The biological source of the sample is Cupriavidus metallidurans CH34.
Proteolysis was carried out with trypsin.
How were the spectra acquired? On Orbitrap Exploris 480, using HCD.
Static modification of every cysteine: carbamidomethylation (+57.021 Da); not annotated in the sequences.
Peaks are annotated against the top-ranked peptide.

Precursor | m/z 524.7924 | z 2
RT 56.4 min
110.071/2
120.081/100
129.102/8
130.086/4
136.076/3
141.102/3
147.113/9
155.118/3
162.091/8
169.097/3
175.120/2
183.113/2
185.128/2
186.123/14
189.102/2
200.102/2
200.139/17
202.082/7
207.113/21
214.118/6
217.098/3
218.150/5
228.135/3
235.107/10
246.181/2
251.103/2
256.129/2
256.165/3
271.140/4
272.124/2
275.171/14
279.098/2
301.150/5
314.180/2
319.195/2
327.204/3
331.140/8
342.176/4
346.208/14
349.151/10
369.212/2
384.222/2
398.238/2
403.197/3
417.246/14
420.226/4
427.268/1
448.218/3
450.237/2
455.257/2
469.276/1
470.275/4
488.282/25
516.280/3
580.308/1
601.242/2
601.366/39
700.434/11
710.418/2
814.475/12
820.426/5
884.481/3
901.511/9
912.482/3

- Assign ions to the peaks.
  147.113 (y1 +K), 218.150 (y2 +A), 275.171 (y3 +G), 346.208 (y4 +A), 417.246 (y5 +A), 488.282 (y6 +A), 601.366 (y7 +L), 700.434 (y8 +V), 814.475 (y9 +N), 901.511 (y10 +S), 235.107 (b2 +FS), 349.151 (b3 +N), 448.218 (b4 +V), 129.102 (y1-18), 130.086 (y1-17), 200.139 (y2-18), 884.481 (y10-17), 217.098 (b2-18), 331.140 (b3-18), 207.113 (a2), 420.226 (a4), 516.280 (prec-17^2), 185.128 (int. LA), 186.123 (int. NV-28), 200.102 (int. AAG), 202.082 (int. SN), 214.118 (int. NV), 256.165 (int. LAA), 271.140 (int. AAAG), 301.150 (int. SNV), 327.204 (int. NVL), 398.238 (int. NVLA), 120.081 (imm(F))

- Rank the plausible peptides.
  FSNVLAAAGAK (confidence 99%)

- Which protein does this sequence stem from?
  Short-chain dehydrogenase/reductase SDR (Rmet_1147, Q1LP93), residues 25 to 35.

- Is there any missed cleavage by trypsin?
  It has none.

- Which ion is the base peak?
  m/z 120.081 is due to imm(F), that is, the immonium ion of phenylalanine.